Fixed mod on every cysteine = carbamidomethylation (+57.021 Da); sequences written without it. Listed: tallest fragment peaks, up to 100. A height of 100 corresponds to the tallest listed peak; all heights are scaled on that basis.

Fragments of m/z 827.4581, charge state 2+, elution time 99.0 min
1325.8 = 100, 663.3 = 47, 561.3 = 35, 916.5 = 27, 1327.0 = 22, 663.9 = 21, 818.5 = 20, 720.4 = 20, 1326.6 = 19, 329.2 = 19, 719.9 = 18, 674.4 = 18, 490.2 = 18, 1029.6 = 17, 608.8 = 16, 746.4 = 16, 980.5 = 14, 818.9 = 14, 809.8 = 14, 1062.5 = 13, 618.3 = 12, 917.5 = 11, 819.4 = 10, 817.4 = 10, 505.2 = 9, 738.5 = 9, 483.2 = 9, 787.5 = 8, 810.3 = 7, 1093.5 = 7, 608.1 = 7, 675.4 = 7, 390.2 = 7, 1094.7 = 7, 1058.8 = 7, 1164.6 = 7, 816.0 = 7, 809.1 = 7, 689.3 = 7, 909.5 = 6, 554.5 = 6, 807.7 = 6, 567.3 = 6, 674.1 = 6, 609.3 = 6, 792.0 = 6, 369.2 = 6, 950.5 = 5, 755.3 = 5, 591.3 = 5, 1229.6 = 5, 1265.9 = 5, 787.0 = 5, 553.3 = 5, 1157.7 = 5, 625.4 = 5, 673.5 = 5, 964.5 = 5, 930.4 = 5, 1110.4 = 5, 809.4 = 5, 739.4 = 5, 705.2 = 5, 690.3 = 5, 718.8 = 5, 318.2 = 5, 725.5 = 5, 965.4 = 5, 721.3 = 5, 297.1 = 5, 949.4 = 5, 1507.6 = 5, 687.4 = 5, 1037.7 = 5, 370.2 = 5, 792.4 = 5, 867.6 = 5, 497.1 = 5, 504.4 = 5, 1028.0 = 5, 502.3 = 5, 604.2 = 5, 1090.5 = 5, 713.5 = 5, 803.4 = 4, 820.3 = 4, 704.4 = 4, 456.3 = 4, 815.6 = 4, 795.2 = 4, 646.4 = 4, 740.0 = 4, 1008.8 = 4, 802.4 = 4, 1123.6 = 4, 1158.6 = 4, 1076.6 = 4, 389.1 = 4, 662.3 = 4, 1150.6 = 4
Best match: TNLPAQIEILATAGNK (prob. 99%)
Modifications: none
Molecular formula: C72H124N20O24
Mass error: -4.9 ppm
Matched intensity: 46%
Bond coverage: 11 of 15
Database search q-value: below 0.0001
Taxon: Prymnesium parvum
Order taken from the database: T1-N2, P4-A5, G14-K16
Peak assignments:
318.2	y3
329.2	b3
490.2	y5
561.3	y6
625.4	b6
663.3	y13++
674.4	y7
675.4	y7 M+1
719.9	y14++
720.4	b7-H2O
738.5	b7
739.4	b7 M+1
787.5	y8
818.5	parent-H2O++
867.6	b8
916.5	y9
917.5	y9 M+1
980.5	b9
1029.6	y10
1076.6	b10-NH3
1157.7	y11
1158.6	y11 M+1
1164.6	b11
1265.9	b12
1325.8	y13

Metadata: The sample was prepared from Prymnesium parvum. Digestion of the proteins employed trypsin. Fragmentation was carried out by CID, with Orbitrap Fusion as the instrument. Fragment m/z values are accurate only to about 0.5.